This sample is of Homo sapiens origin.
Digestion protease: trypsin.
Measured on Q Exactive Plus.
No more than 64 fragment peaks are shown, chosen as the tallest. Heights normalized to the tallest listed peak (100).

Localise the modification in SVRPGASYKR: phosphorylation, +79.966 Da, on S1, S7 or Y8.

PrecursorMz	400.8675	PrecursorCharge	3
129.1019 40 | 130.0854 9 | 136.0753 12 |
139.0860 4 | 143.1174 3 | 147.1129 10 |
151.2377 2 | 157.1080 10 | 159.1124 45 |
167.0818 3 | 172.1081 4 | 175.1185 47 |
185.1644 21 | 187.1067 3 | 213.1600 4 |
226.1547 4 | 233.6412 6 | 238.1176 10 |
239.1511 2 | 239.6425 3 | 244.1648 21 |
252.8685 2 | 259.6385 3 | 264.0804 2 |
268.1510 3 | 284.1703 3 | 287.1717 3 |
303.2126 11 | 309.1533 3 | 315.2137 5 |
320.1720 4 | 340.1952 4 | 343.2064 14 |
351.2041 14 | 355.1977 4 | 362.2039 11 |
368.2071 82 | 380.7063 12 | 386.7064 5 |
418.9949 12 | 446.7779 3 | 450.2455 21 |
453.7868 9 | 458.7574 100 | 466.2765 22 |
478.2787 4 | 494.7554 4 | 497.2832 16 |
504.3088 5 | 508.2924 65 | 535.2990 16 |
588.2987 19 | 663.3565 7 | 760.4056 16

ion(s): y3²⁺ at 233.6412 and y3 at 466.2765 | fits: S7 | does not fit: Y8. With the modification on S7 there is a fit to b3²⁺ at 172.1081, b3 at 343.2064 and b5 at 497.2832; with it on S1 there is not. The peptide is SVRPGAS[Phospho]YKR; the site is S7.

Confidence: confident
Peak assignments: 136.0753 is imm(Y), 157.1080 is y1-H2O, 159.1124 is a2, 172.1081 is b3²⁺, 175.1185 is y1, 187.1067 is b2, 233.6412 is y3²⁺, 268.1510 is y4-H3PO4²⁺, 303.2126 is y2, 315.2137 is a3, 343.2064 is b3, 368.2071 is prec-H3PO4³⁺, 380.7063 is y7-H3PO4²⁺, 458.7574 is y8-H3PO4²⁺, 466.2765 is y3, 497.2832 is b5, 508.2924 is y9-H3PO4²⁺, 535.2990 is y4-H3PO4, 663.3565 is y6-H3PO4, 760.4056 is y7-H3PO4